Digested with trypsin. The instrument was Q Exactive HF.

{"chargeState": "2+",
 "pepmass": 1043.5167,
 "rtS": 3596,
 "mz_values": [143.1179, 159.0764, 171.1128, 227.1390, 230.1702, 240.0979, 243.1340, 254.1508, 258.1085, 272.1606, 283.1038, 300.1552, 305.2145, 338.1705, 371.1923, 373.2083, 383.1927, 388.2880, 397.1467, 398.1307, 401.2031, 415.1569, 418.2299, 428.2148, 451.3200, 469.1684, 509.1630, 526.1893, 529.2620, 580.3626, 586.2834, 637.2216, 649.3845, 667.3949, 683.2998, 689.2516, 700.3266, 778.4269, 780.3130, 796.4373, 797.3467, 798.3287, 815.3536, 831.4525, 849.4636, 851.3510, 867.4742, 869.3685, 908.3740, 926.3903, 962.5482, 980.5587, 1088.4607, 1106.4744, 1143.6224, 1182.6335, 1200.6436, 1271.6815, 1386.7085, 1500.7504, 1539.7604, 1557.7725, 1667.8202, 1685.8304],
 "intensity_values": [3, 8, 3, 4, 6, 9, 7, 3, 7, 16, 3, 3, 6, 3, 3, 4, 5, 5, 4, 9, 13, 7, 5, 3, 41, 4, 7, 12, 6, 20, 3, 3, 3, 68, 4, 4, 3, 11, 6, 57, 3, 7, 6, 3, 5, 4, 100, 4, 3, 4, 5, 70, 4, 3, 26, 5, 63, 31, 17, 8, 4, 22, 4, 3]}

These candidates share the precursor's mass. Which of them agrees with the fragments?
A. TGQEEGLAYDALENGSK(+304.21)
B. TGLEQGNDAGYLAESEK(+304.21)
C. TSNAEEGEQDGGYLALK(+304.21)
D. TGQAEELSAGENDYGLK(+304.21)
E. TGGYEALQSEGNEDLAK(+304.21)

Option B.

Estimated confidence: very high
Peak identities:
451.32: y1
580.36: y2
667.39: y3
796.44: y4
867.47: y5
980.56: y6
1143.62: y7
1200.64: y8
1271.68: y9
1386.71: y10
1500.75: y11
1557.77: y12
1685.83: y13
159.08: b2
272.16: b3
401.20: b4
529.26: b5
586.28: b6
700.33: b7
815.35: b8
1106.47: b11
649.38: y3-18
778.43: y4-18
849.46: y5-18
962.55: y6-18
1182.63: y8-18
1539.76: y12-18
1667.82: y13-18
254.15: b3-18
383.19: b4-18
683.30: b7-17
797.35: b8-18
798.33: b8-17
869.37: b9-17
926.39: b10-17
1088.46: b11-18
373.21: a4
143.12: int(GL-28)
171.11: int(GL)
240.10: int(EQ-18)
243.13: int(LE)
258.11: int(EQ)
300.16: int(GLE)
371.19: int(LEQ)
415.16: int(QGND)
428.21: int(GLEQ)
305.21: cleaved tag